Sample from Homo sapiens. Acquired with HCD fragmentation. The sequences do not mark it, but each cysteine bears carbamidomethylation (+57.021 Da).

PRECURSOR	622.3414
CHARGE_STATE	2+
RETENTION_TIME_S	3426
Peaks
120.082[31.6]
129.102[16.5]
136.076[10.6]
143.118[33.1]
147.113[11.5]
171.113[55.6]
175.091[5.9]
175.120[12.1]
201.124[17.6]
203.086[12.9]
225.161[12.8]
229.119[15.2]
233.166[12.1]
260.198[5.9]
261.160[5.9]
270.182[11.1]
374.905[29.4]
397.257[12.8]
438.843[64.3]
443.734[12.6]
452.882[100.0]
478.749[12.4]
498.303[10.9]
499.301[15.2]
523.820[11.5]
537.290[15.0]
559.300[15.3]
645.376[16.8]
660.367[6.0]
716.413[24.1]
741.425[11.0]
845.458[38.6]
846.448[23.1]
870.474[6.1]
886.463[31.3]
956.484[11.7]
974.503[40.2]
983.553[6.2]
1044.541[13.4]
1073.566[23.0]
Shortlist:
1. VAVEEAFTHIK: almost certain
Chemical formula: C57H90N14O17; Theoretical neutral mass: 1242.6608 Da; Error: +6.0 ppm; Explained intensity: 49%; Residues the ladder does not order: V1-A2
What each peak is: 120.082 immonium F; 129.102 y1-18; 143.118 a2; 147.113 y1; 171.113 b2; 201.124 internal-VE-28; 229.119 internal-VE; 260.198 y2; 270.182 b3; 397.257 y3; 478.749 y8-18^2; 498.303 y4; 537.290 y9^2; 645.376 y5; 716.413 y6; 845.458 y7; 956.484 y8-18; 974.503 y8; 1073.566 y9